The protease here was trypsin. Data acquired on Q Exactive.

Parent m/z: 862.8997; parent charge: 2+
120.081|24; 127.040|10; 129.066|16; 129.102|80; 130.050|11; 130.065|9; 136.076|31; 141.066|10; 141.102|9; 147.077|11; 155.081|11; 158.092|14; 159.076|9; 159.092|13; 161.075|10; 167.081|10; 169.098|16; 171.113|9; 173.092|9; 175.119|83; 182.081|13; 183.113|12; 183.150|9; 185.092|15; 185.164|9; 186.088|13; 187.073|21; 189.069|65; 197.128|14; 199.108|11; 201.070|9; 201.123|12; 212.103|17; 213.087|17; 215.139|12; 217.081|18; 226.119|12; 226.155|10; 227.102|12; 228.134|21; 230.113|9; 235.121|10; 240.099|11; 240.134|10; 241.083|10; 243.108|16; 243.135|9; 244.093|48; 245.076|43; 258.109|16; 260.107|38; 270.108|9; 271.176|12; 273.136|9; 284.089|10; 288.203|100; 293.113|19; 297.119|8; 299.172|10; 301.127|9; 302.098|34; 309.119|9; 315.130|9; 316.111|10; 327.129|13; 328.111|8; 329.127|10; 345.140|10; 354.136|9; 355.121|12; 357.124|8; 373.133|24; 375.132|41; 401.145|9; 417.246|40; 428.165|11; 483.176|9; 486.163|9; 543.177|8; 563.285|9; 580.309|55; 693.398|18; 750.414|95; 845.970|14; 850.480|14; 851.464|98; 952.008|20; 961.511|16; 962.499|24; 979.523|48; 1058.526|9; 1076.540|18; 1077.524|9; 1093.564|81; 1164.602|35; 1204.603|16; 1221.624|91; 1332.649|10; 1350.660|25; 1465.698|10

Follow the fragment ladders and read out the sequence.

Neutral precursor mass: 1723.785 Da, from m/z 862.8997 at charge 2+.

y ladder, read from the C-terminal end, beginning with water plus a proton (19.018):
y1 175.119: +156.101 = R
y2 288.203: +113.084 = L/I
y3 417.246: +129.043 = E
y4 580.309: +163.063 = Y
y5 693.398: +113.089 = L/I
y6 750.414: +57.016 = G
y7 851.464: +101.050 = T
y8 979.523: +128.059 = Q
y9 1093.564: +114.041 = N
y10 1164.602: +71.038 = A
y11 1221.624: +57.022 = G
y12 1350.660: +129.036 = E
y13 1465.698: +115.038 = D
Intact peptide (MH+) less the final y ion: 259.09 = tentatively C + R, or M + Q, order unknown

From a start of one proton (1.007), the b ions read from the N-terminal end:
b2 189.069: +188.062 = tentatively G + M, or S + T, order unknown
b3 260.107: +71.038 = A
b4 375.132: +115.025 = D

That gives (188.062 Da)ADEGANQTGLYELR; these steps do not settle the rest. L stands for leucine or isoleucine, which have the same mass.

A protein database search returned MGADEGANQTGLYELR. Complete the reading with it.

188.062: MG, 188.062 by calculation
Calculated mass 1723.784 Da; observed 1723.785 Da.

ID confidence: 0.99
Peak assignments:
mz,ion
129.066,internal GA
136.076,imm. Y
141.066,internal TG-H2O
158.092,y1-NH3
159.076,internal TG
161.075,a2
171.113,internal GL
175.119,y1
186.088,internal AN
187.073,internal AD
189.069,b2
212.103,internal QT-H2O
215.139,internal EL-CO
217.081,internal DE-CO
230.113,internal QT
240.099,internal EGA-H2O
243.108,internal NQ
243.135,internal EL
244.093,internal GAD
245.076,internal DE
258.109,internal EGA
260.107,b3
271.176,y2-NH3
284.089,internal DEG-H2O
288.203,y2
293.113,internal YE
302.098,internal DEG
357.124,b4-H2O
373.133,internal GADE
375.132,b4
417.246,y3
486.163,b5-H2O
563.285,y4-NH3
580.309,y4
693.398,y5
750.414,y6
851.464,y7
961.511,y8-H2O
962.499,y8-NH3
979.523,y8
1076.540,y9-NH3
1093.564,y9
1164.602,y10
1204.603,y11-NH3
1221.624,y11
1332.649,y12-H2O
1350.660,y12
1465.698,y13